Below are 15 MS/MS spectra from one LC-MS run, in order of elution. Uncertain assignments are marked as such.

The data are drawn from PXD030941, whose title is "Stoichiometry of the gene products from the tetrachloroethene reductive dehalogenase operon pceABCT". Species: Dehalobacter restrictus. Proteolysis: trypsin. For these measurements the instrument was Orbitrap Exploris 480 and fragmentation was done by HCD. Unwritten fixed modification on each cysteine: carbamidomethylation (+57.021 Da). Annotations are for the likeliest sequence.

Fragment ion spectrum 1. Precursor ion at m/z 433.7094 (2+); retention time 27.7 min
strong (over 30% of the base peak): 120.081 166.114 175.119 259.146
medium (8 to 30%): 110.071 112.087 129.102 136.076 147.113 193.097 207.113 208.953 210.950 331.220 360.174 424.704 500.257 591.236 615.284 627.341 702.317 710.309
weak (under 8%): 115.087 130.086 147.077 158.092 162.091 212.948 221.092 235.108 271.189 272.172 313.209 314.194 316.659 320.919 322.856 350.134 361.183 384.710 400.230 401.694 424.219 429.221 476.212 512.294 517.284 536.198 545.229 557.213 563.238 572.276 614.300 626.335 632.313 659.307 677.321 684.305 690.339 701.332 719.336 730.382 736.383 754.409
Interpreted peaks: y1 +R at 175.119; y2 +R at 331.220; y4 +AD at 517.284; y4++ at 259.146; y5 +D at 632.313; y5++ at 316.659; y6++ +S at 360.174; b2 +FS at 235.108; b3 +D at 350.134; b5 +AD at 536.198; y1-NH3 at 158.092; y2-H2O at 313.209; y2-NH3 at 314.194; y3-NH3 at 429.221; y4-NH3 at 500.257; y5-H2O at 614.300; y5-NH3 at 615.284; y6-H2O at 701.332; y6-NH3 at 702.317; a2 at 207.113; p-H2O++ at 424.704; immonium R-NH3 at 112.087; immonium F at 120.081
Best match: FSDADRR (confidence 99%)
Theoretical neutral mass: 865.4042 Da; Source protein: Carbamoyl phosphate synthase large chain (carB, A0A857DM20)

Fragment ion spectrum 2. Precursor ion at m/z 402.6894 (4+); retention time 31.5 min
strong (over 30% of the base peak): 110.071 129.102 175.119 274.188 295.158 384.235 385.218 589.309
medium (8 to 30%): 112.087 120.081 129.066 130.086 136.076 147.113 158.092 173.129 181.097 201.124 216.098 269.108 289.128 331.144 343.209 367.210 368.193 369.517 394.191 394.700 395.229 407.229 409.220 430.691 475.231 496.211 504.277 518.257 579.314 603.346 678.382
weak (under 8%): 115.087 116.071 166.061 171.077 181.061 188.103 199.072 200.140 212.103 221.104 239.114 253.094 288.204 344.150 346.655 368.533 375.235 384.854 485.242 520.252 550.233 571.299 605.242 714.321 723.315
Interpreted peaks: y1 +R at 175.119; y2 +V at 274.188; y4 +DE at 518.257; b2 +MH at 269.108; b8++ at 496.211; b8+++ at 331.144; y1-NH3 at 158.092; y3-H2O at 385.218; immonium H at 110.071; immonium R-NH3 at 112.087
Best match: MHANHREDVDEVR (confidence 90%)
Theoretical neutral mass: 1606.7270 Da; Source protein: Elongation factor G (fusA, A0A857DG05)

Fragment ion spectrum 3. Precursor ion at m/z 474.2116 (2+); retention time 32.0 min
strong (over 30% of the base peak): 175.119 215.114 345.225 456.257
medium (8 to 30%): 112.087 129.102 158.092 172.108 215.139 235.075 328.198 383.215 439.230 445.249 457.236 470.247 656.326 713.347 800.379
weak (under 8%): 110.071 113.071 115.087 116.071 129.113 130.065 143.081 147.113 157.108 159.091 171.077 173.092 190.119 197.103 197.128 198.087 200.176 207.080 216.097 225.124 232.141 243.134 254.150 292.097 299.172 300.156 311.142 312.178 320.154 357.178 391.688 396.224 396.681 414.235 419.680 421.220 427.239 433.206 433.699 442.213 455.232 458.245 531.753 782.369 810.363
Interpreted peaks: y1 +R at 175.119; y2 +H at 312.178; y3 +A at 383.215; y4 +S at 470.247; y5 +W at 656.326; y6 +G at 713.347; y6++ at 357.178; y7 +S at 800.379; b2 +M[+15.9949]S at 235.075; b3 +G at 292.097; y1-H2O at 157.108; y1-NH3 at 158.092; y5-NH3++ at 320.154; y7-H2O at 782.369; y7-H2O++ at 391.688; b2-CH4SO at 171.077; a2 at 207.080; p-CH4SO++ at 442.213; immonium H at 110.071; immonium R-NH3 at 112.087; immonium R at 129.113; immonium W at 159.091
Best match: M[+15.9949]SGWSAHR (confidence 99%)
Theoretical neutral mass: 946.4079 Da; Source protein: Citrate synthase (GQ588_13430, A0A857DME7)

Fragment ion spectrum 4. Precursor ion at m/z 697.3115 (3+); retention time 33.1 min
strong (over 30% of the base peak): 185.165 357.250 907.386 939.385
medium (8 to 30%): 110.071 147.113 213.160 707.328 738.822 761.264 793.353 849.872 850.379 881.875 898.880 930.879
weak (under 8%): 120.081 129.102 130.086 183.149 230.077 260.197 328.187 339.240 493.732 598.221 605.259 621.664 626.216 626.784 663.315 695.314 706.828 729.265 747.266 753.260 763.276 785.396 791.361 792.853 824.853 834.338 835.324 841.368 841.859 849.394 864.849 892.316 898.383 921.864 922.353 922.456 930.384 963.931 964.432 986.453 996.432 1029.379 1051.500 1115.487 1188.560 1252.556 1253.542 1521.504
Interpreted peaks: y1 +K at 147.113; y2 +L at 260.197; y3 +P at 357.250; y7 at 849.394; y8 +H at 986.453; y8++ at 493.732; y9 +E at 1115.487; y10 +H at 1252.556; y10++ at 626.784; y11++ +H at 695.314; y12++ +S at 738.822; y14++ +GD at 824.853; y15++ +N at 881.875; y16++ +D at 939.385; b2 +VI at 213.160; b3 +D at 328.187; y1-H2O at 129.102; y1-NH3 at 130.086; y3-H2O at 339.240; y7-CH4SO at 785.396; y8-CH4SO at 922.456; y9-CH4SO at 1051.500; y10-CH4SO at 1188.560; y11-CH4SO++ at 663.315; y12-CH4SO++ at 706.828; y14-CH4SO++ at 792.853; y15-CH4SO++ at 849.872; y16-CH4SO++ at 907.386; y16-H2O++ at 930.384; y16-NH3++ at 930.879; a2 at 185.165; DN internal at 230.077; immonium H at 110.071; y15-CH4SO++ iso1 at 850.379
Best match: VIDNGDSHHEHGM[+15.9949]CQPLK (confidence 99%)
Theoretical neutral mass: 2088.9106 Da; Source protein: Diguanylate cyclase (GQ588_12120, A0A857DJ63)

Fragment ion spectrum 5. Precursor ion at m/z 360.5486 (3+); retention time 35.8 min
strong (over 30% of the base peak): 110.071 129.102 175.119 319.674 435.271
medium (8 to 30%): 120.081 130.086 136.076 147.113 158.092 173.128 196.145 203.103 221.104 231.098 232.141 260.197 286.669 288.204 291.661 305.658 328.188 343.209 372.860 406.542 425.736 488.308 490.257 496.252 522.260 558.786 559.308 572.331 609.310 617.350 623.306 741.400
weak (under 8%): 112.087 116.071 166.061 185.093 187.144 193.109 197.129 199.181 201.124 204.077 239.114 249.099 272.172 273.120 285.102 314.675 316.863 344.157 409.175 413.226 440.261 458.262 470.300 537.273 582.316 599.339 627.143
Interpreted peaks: y1 +R at 175.119; y3 +TH at 413.226; y7 at 741.400; y1-NH3 at 158.092; immonium H at 110.071; immonium R-NH3 at 112.087
Best match: KLPSGAITHR (confidence 60%); alternatively KHLQHFLR at M+1 (confidence 20%)
Another sequence also explains some of the peaks.

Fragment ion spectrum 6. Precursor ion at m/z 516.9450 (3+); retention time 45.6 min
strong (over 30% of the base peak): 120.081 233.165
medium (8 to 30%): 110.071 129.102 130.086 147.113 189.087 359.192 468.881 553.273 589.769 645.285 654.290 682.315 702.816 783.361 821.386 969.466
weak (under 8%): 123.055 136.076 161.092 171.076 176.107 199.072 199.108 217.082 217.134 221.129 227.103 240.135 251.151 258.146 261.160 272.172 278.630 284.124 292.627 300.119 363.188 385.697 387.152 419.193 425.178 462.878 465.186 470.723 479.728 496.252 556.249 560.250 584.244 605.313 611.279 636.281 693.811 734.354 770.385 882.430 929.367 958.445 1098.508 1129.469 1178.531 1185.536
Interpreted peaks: y1 +K at 147.113; y4 +HM[+15.9949]E at 560.250; y6 +PI at 770.385; y6++ at 385.697; b2 +IH at 251.151; y1-H2O at 129.102; y1-NH3 at 130.086; y2-H2O at 258.146; immonium H at 110.071
Best match: IHTGIAVSPIHM[+15.9949]EK (confidence 90%)
Theoretical neutral mass: 1547.8130 Da; Source protein: 2-isopropylmalate synthase (leuA, A0A857DJ76)
Probably mixed in: LFTSESVTEGHPDK/3 at m/z 516.25, with b2 at 261.160; y3 at 359.192; y4 at 496.252; y5 at 553.273; y6 at 682.315; y7 at 783.361; y8 at 882.430; y9 at 969.466; y10 at 1098.508; y11 at 1185.536

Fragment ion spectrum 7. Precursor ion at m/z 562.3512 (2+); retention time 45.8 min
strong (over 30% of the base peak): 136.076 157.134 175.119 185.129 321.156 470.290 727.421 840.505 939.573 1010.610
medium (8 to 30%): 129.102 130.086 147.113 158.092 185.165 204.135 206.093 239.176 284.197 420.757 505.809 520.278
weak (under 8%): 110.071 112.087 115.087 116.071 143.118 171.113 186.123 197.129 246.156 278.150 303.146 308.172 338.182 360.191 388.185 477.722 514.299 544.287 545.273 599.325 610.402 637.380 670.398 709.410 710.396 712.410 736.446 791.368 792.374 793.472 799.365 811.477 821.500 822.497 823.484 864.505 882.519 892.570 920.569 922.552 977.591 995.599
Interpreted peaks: y1 +K at 147.113; y2 +G at 204.135; y5 +PNV at 514.299; y6 +R at 670.398; y7 +G at 727.421; y8 +I at 840.505; y8++ at 420.757; y9 +V at 939.573; y9++ at 470.290; y10 +A at 1010.610; y10++ at 505.809; b2 +IA at 185.129; b3 +V at 284.197; b6 +IGR at 610.402; b8 +PN at 821.500; b9 +V at 920.569; b10 +G at 977.591; y1-H2O at 129.102; y1-NH3 at 130.086; y2-H2O at 186.123; y7-NH3 at 710.396; y8-NH3 at 823.484; y9-NH3 at 922.552; a2 at 157.134; a9 at 892.570; AV-CO internal at 143.118; AV internal at 171.113; immonium R-NH3 at 112.087
Best match: IAVIGRPNVGK (confidence 99%)
Theoretical neutral mass: 1122.6873 Da; Source protein: GTPase Der (der, A0A857DK78)

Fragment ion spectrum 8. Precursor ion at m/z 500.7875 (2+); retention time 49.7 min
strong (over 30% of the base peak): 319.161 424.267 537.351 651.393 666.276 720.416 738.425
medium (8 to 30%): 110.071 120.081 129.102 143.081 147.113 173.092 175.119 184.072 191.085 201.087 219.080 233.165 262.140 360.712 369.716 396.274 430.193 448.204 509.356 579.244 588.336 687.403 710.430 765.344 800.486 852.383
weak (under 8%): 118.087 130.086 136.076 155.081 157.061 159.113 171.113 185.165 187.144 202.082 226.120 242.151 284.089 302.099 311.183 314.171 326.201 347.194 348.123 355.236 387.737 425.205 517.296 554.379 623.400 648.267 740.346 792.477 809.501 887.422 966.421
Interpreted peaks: y1 +K at 147.113; y3 +AE at 347.194; y5 +AV at 517.296; y6 +A at 588.336; y7 +V at 687.403; y8 +L at 800.486; b2 +AE at 201.087; b3 +L at 314.171; y1-H2O at 129.102; y1-NH3 at 130.086; a2 at 173.092
Best match: AELVAAVAEK (confidence 90%)
Theoretical neutral mass: 999.5601 Da; Source protein: Integration host factor subunit alpha (GQ588_01185, A0A857DEZ4)
Probably mixed in: RPGLINSVSMEGDK/3 at m/z 501.59, with y2 at 262.140; b3 at 311.183; y3 at 319.161; b4 at 424.267; y4 at 448.204; b5 at 537.351; y5 at 579.244; b6 at 651.393; y6 at 666.276; b7 at 738.425; y7 at 765.344; y9 at 966.421

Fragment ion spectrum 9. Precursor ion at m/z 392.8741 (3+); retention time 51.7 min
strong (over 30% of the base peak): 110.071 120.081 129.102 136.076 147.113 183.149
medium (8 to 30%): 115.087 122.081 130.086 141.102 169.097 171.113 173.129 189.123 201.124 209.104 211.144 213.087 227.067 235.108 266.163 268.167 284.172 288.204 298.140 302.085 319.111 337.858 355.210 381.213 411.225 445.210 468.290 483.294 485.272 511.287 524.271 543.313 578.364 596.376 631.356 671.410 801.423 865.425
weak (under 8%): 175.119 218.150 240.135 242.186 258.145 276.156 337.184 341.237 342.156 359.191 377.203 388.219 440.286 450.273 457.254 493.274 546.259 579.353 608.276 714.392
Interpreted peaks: y1 +K at 147.113; y2 +H at 284.172; y3 +A at 355.210; y4 +L at 468.290; y5 +Y at 631.356; y7 +SM[+15.9949] at 865.425; y9+++ +PL at 359.191; b5 at 546.259; y1-H2O at 129.102; y1-NH3 at 130.086; y2-H2O at 266.163; y6-CH4SO at 714.392; y7-CH4SO at 801.423; b4-H2O at 381.213; a2 at 171.113; PLSM[+15.9949] internal at 445.210; PLSM[+15.9949]Y internal at 608.276; immonium H at 110.071; immonium Y at 136.076
Best match: TPLSM[+15.9949]YLAHK (confidence 99%)
Theoretical neutral mass: 1175.6009 Da; Source protein: Putative pyruvate, phosphate dikinase regulatory protein (ppsR, A0A857DEQ8)

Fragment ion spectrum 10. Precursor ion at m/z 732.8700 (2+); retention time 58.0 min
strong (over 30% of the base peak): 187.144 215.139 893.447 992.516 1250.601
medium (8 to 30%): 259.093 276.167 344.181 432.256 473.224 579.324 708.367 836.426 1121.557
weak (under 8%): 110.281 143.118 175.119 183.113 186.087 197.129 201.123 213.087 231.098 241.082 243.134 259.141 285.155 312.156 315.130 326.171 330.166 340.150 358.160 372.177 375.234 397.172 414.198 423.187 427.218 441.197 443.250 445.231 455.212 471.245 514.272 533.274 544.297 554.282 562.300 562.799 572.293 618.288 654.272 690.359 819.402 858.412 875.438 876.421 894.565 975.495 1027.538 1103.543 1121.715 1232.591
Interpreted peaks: y1 +R at 175.119; y2 +T at 276.167; y3 +V at 375.234; y4 +G at 432.256; y5 +F at 579.324; y6 +E at 708.367; y7 +Q at 836.426; y8 +G at 893.447; y9 +V at 992.516; y10 +E at 1121.557; y11 +E at 1250.601; b2 +TL at 215.139; b3 +E at 344.181; b4 +E at 473.224; b5 +V at 572.293; y2-NH3 at 259.141; y5-NH3 at 562.300; y6-H2O at 690.359; y7-NH3 at 819.402; y8-H2O at 875.438; y8-NH3 at 876.421; y9-NH3 at 975.495; y10-H2O at 1103.543; y11-H2O at 1232.591; b2-H2O at 197.129; b3-H2O at 326.171; b4-H2O at 455.212; b5-H2O at 554.282; a2 at 187.144; a4 at 445.231; a5 at 544.297; VT-H2O internal at 183.113; GQ internal at 186.087; VT internal at 201.123; EE-CO internal at 231.098; EE-H2O internal at 241.082; LE internal at 243.134; EE internal at 259.093; VGQ internal at 285.155; GQE internal at 315.130; EEV-H2O internal at 340.150; EEV internal at 358.160; LEE internal at 372.177; EVGQ internal at 414.198; LEEV internal at 471.245
Best match: TLEEVGQEFGVTR (confidence 99%)
Theoretical neutral mass: 1463.7256 Da; Source protein: RNA polymerase sigma factor SigA (rpoD, A0A857DES0)

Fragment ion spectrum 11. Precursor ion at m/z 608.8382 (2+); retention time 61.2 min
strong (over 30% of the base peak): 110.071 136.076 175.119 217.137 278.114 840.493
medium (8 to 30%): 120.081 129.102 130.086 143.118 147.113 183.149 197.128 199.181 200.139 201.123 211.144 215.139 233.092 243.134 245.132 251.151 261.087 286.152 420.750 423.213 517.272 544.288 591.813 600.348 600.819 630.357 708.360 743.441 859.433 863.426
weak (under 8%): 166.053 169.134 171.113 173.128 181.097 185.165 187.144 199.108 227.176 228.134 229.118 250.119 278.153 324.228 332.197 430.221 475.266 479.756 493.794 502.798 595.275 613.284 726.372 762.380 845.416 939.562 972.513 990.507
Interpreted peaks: y1 +R at 175.119; y4 +IND at 517.272; y5 +I at 630.357; y6 +L at 743.441; y7 +P at 840.493; y7++ at 420.750; y8 +V at 939.562; b2 +YN at 278.114; b2-NH3 at 261.087; a2 at 250.119; PLI internal at 324.228; immonium Y at 136.076
Best match: YNVPLIINDR (confidence 99%)
Theoretical neutral mass: 1215.6612 Da; Source protein: Thiamine-phosphate synthase (thiE, A0A857DGI5)

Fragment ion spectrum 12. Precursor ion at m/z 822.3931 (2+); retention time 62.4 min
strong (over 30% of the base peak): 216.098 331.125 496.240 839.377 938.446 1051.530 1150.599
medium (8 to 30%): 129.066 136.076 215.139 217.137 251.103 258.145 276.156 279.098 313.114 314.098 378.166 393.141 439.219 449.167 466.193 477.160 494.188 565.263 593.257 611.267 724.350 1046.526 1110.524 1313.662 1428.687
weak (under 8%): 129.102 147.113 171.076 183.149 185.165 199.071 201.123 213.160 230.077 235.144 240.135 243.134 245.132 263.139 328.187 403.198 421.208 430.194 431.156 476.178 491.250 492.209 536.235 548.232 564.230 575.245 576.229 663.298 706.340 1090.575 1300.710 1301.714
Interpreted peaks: y1 +K at 147.113; y2 +E at 276.156; y3 +Y at 439.219; y4 +G at 496.240; y5 +D at 611.267; y6 +I at 724.350; y7 +D at 839.377; y8 +V at 938.446; y9 +I at 1051.530; y10 +V at 1150.599; y11 +Y at 1313.662; y12 +D at 1428.687; b2 +TN at 216.098; b3 +D at 331.125; b4 +Y at 494.188; b5 +V at 593.257; b6 +I at 706.340; y1-H2O at 129.102; y2-H2O at 258.145; y3-H2O at 421.208; b2-NH3 at 199.071; b3-H2O at 313.114; b3-NH3 at 314.098; b4-H2O at 476.178; b4-NH3 at 477.160; b5-H2O at 575.245; b5-NH3 at 576.229; a4 at 466.193; a5 at 565.263; VI-CO internal at 185.165; VI internal at 213.160; ND internal at 230.077; YV-CO internal at 235.144; DY-CO internal at 251.103; YV internal at 263.139; DY internal at 279.098; IVD internal at 328.187; DYV internal at 378.166; NDY internal at 393.141; DYVI internal at 491.250; NDYV internal at 492.209; immonium Y at 136.076
Best match: TNDYVIVDIDGYEK (confidence 99%)
Theoretical neutral mass: 1642.7726 Da

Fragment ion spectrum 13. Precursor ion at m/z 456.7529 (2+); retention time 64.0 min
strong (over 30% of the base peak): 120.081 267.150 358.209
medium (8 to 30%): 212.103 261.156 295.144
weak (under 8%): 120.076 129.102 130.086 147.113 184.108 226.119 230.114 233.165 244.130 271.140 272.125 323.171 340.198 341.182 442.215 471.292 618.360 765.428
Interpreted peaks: y1 +K at 147.113; y2 +N at 261.156; y3 +P at 358.209; y4 +I at 471.292; y5 +F at 618.360; y6 +F at 765.428; b2 +FF at 295.144; b3 +F at 442.215; y1-H2O at 129.102; y1-NH3 at 130.086; y2-NH3 at 244.130; y3-H2O at 340.198; y3-NH3 at 341.182; a2 at 267.150; PN-CO internal at 184.108; PN internal at 212.103; immonium F at 120.081
Best match: FFFIPNK (confidence 99%)
Theoretical neutral mass: 911.4905 Da; Source protein: Chemotaxis protein CheC (GQ588_11540, A0A857DIW5)

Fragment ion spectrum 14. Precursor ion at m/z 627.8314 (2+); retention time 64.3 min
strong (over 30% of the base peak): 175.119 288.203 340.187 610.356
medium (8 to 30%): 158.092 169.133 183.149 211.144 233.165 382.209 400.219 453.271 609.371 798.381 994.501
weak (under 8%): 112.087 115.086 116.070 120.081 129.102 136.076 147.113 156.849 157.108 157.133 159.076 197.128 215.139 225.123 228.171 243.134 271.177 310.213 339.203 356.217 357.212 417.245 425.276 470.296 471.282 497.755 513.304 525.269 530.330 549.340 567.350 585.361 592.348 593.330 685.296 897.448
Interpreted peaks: y1 +K at 147.113; y5 at 525.269; y6 +C at 685.296; y7 +L at 798.381; y8 +V at 897.448; y9 +P at 994.501; y9++ at 497.755; y1-H2O at 129.102; a2 at 233.165; immonium F at 120.081
Best match: FIPVLCGSSFK (confidence 90%)
Theoretical neutral mass: 1253.6478 Da; Source protein: Elongation factor G (fusA, A0A857DG05)

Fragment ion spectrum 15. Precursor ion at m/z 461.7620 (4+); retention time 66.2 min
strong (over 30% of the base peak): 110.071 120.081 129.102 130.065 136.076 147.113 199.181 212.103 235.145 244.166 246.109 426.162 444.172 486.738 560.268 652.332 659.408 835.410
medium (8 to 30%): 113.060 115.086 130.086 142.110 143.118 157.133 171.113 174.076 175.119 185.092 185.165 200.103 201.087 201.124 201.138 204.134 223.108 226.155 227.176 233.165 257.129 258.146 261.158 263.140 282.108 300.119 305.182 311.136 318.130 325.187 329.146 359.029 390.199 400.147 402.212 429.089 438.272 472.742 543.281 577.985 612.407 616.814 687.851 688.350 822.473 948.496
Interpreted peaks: y1 +K at 147.113; y2 +P at 244.166; y6 at 612.407; b2 +LF at 261.158; b8 at 948.496; b9++ +H at 543.281; b10++ +F at 616.814; y1-H2O at 129.102; y1-NH3 at 130.086; y2-H2O at 226.155; a2 at 233.165; immonium H at 110.071; immonium F at 120.081
Best match: LFRPFSAEHFIAALPK (confidence 90%)
Theoretical neutral mass: 1843.0145 Da; Source protein: Pyruvate:ferredoxin oxidoreductase (nifJ, A0A857DFJ8)